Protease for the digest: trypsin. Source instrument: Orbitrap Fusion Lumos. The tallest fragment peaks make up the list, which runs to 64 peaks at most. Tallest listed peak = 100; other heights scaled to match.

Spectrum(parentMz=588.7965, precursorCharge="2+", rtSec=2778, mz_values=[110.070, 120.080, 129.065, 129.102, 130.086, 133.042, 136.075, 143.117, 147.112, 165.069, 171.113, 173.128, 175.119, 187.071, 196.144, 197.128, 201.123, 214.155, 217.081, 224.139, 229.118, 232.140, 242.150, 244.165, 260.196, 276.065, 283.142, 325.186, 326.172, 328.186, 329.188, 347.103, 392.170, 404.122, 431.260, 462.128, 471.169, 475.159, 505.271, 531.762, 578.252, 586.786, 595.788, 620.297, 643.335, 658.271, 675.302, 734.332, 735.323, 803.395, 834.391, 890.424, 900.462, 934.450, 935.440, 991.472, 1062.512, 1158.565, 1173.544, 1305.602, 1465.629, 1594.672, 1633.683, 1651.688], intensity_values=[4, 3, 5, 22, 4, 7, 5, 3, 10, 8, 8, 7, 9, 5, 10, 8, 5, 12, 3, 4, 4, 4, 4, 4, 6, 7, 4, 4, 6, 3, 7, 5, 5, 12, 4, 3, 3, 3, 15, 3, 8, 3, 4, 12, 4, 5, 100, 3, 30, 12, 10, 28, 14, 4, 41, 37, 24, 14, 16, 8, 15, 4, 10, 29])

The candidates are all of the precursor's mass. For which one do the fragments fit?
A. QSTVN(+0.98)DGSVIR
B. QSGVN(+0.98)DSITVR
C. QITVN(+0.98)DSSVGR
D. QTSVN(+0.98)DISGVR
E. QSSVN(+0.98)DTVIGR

(C)
Matches (b and y ions) = 1 for A, 1 for B, 8 for C, 1 for D and 2 for E.

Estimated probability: 0.99
Annotation:
175.119  y1
214.155  a2
224.139  b2-H2O
232.140  y2
242.150  b2
325.186  b3-H2O
326.172  b3-NH3
505.271  y5
620.297  y6
735.323  y7
834.391  y8
935.440  y9